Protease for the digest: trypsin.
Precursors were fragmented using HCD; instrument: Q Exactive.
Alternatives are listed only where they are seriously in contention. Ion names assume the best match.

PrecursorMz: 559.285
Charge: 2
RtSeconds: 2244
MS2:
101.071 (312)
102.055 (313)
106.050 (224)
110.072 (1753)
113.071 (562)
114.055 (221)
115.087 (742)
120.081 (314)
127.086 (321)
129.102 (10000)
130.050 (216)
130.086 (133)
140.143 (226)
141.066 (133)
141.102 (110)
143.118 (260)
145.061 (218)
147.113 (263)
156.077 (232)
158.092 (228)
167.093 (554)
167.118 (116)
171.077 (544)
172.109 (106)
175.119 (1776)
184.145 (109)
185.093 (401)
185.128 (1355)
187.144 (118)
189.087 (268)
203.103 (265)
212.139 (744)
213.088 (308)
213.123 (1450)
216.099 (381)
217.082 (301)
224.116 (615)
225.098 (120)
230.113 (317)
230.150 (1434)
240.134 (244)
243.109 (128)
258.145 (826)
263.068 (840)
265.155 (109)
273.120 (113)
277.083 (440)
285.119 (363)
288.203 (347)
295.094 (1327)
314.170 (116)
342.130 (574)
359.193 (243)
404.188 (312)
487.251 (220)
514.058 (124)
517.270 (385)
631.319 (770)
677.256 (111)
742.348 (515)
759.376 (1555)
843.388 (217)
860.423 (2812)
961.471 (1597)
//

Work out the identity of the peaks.
  101.071 immonium Q
  145.061 b1
  158.092 y1-NH3
  175.119 y1
  230.150 a2
  240.134 b2-H2O
  258.145 b2
  273.120 internal-NSA
  359.193 b3
  487.251 b4
  517.270 y5
  631.319 y6
  860.423 y8

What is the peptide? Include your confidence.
{"(+57.02)-SLTQNSAPSR": 0.85}

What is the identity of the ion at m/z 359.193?
The peak at m/z 359.193 comes from b3, that is, the first 3 residues (SLT), charge 1+.

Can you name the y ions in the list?
y1, y5, y6 and y8.

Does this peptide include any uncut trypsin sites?
It has none.